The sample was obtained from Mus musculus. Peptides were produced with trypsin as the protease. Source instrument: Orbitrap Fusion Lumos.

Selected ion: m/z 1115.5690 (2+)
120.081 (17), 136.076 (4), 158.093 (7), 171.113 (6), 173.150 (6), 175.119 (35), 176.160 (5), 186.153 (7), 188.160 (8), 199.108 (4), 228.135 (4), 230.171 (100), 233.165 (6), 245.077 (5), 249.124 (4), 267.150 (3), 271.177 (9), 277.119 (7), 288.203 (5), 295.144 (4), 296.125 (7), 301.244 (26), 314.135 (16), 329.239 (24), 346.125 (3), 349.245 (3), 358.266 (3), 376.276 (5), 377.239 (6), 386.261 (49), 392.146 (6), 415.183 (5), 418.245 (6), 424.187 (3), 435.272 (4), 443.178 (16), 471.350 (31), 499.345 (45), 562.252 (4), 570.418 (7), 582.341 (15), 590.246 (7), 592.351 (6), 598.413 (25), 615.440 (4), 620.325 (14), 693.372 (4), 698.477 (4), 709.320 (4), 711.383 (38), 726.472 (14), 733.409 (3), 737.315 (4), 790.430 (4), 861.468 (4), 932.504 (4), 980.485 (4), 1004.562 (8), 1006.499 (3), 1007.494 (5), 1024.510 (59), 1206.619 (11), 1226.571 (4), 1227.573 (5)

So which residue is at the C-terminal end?
Arginine, i.e. R.

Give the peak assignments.
175.12 [y1], 288.20 [y2], 435.27 [y3], 582.34 [y4], 711.38 [y5], 1024.51 [y8], 1226.57 [y10], 329.24 [b1], 386.26 [b2], 499.35 [b3], 598.41 [b4], 726.47 [b5], 1004.56 [b7], 1206.62 [b9], 158.09 [y1-NH3], 271.18 [y2-NH3], 418.25 [y3-NH3], 693.37 [y5-H2O], 1006.50 [y8-H2O], 1007.49 [y8-NH3], 301.24 [a1], 358.27 [a2], 471.35 [a3], 570.42 [a4], 698.48 [a5], 171.11 [internal GL], 199.11 [internal PT], 228.14 [internal VQ], 245.08 [internal DE], 249.12 [internal EF-CO], 267.15 [internal FF-CO], 277.12 [internal EF], 295.14 [internal FF], 296.13 [internal DPT-H2O], 314.14 [internal DPT], 346.13 [internal TDE], 392.15 [internal DEF], 424.19 [internal EFF], 443.18 [internal PTDE], 590.25 [internal PTDEF], 737.32 [internal PTDEFF], 120.08 [Imm-F], 136.08 [Imm-Y], 230.17 [whole tag], 1227.57 [y10 M+1]

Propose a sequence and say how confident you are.
  [TMT6plex]-VGLVQYN[Deamidated]SDPTDEFFLR	highly likely, 95%

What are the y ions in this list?
y1, y2, y3, y4, y5, y8 and y10.